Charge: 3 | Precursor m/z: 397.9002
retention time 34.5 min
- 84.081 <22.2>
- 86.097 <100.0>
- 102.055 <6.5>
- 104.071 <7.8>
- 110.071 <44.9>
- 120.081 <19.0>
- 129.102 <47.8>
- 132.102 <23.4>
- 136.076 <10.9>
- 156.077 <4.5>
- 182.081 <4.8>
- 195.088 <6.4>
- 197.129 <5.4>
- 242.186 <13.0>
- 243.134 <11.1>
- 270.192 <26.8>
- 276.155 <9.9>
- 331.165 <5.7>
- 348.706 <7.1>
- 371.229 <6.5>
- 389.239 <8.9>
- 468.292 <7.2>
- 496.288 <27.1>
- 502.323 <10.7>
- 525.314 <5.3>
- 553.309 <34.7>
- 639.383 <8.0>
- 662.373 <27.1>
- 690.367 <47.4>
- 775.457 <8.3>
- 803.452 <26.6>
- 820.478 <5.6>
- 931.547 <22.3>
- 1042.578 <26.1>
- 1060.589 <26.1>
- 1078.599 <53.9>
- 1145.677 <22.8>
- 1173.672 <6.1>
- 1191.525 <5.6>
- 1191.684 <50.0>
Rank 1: RLPEGHLKEL
How sure: 0.99
PTMs: none
Molecular formula: C53H90N16O15
Calculated monoisotopic mass: 1190.6772 Da
Share of listed intensity explained: 74%
Cleavages seen: 7 of 9
Species: Homo sapiens
Neutral mass: 1190.679 Da
Order not shown by the fragments: R1-L2, P3-E4
Matched peaks: 84.081: immonium K-NH3, 86.097: immonium L/I, 102.055: immonium E, 110.071: immonium H, 132.102: y1, 195.088: int GH, 242.186: int LK, 243.134: y2-H2O, 270.192: b2, 348.706: y6++, 371.229: y3-H2O, 389.239: y3, 468.292: a4, 496.288: b4, 502.323: y4, 525.314: a5, 553.309: b5, 639.383: y5, 662.373: a6, 690.367: b6, 775.457: a7, 803.452: b7, 931.547: b8, 1042.578: b9-H2O, 1060.589: b9, 1191.684: p

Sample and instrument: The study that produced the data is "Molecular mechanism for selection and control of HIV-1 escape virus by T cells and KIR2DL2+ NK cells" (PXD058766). The study covers Homo sapiens and Human immunodeficiency virus 1. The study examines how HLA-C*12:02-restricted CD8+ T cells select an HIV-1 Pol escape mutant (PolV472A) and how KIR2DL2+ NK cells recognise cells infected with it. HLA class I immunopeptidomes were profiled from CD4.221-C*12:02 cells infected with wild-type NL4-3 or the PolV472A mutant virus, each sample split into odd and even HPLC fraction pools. Sample details: strain: CD4.221-C*12:02; material: B lymphoblastoid cells; treatment: HIV-1 NL4-3 PolV472A infection; genotype: virus Pol V472A mutant; time: 3 days post infection; extract: HLA class I peptides (W6/32 immunoprecipitation); fraction: odd fraction pool. The peptides were analyzed without enzymatic digestion. These spectra were measured on Q Exactive HF.